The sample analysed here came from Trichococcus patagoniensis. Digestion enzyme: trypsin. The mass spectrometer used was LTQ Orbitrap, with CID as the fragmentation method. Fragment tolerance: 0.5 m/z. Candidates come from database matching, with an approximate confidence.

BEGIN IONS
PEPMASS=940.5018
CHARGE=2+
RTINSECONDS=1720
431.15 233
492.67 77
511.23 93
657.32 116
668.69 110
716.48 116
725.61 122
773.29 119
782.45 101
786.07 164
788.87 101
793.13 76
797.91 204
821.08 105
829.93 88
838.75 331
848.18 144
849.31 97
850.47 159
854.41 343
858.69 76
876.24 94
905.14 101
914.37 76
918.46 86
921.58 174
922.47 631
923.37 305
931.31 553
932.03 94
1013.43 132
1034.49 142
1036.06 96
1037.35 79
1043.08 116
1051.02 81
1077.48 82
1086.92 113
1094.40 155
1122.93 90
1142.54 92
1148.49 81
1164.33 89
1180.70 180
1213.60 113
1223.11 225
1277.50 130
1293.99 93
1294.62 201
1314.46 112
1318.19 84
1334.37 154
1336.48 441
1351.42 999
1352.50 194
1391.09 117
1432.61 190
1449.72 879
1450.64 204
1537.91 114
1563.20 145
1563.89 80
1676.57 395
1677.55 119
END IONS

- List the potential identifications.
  {"ATIGSVGNEQHELINIGK": "99%"}

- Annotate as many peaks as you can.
  - 431.15: y4
- 511.23: b6-H2O
- 657.32: y6
- 782.45: b15++
- 797.91: y15++
- 838.75: b16++
- 854.41: y16++
- 905.14: y17++
- 931.31: precursor-H2O++
- 1034.49: y9-NH3
- 1077.48: b11-NH3
- 1094.40: b11
- 1180.70: y10
- 1277.50: y11-NH3
- 1294.62: y11
- 1336.48: b13
- 1351.42: y12
- 1352.50: y12 M+1
- 1432.61: b14-NH3 or y13-H2O
- 1449.72: b14
- 1537.91: y14
- 1563.89: b15
- 1676.57: b16
- 1677.55: b16 M+1

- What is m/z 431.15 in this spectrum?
  Ion: y4. m/z: 431.15. Corresponds to the last 4 residues (NIGK), charge 1+.

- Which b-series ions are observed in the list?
  b11, b13, b14, b15 and b16.

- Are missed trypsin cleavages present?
  Count: 0.